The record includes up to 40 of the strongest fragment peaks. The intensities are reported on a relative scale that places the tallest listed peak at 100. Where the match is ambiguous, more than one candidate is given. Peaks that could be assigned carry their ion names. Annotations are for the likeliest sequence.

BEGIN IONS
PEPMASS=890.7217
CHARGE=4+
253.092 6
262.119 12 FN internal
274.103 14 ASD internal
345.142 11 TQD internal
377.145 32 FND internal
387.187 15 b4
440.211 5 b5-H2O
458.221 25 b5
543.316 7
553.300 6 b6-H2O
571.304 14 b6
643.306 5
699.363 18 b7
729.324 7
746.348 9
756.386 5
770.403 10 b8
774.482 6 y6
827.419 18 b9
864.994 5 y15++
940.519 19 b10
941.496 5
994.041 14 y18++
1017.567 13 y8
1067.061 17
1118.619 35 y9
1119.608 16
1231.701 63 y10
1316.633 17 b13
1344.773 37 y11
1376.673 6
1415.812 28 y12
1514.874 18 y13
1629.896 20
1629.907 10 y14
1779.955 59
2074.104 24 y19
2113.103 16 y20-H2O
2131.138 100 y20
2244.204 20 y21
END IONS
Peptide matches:
#1 LASDAIQAGIFNDLGSGSNVDVAIITQDKTELKR, probability 99%
Mods: none
Chemical formula: C153H255N43O54
Calculated monoisotopic mass: 3558.8530 Da
Error: +1.3 ppm
Bond coverage: 20 of 33
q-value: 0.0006
Protein: proteasome endopeptidase complex (BJF96_g2129, A0A2J8F3T2)
Location: 183-216
Taxon: Verticillium dahliae
Precursor neutral mass: 3558.858 Da
Residues the ladder does not order: L1-D4, F11-D13, G17-N19, Q27-D28, K29-R34

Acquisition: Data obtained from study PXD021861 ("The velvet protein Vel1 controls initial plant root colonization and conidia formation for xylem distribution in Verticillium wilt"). The biological material was derived from Verticillium dahliae JR2. Sample conditions: strain: JR2; material: mycelium; medium: potato dextrose medium; time: 72 h growth; extract: GFP-Trap affinity pull-down. Digestion protease: trypsin. Measured on Q Exactive HF. Charge deconvolution was applied to those fragments whose charge was readable.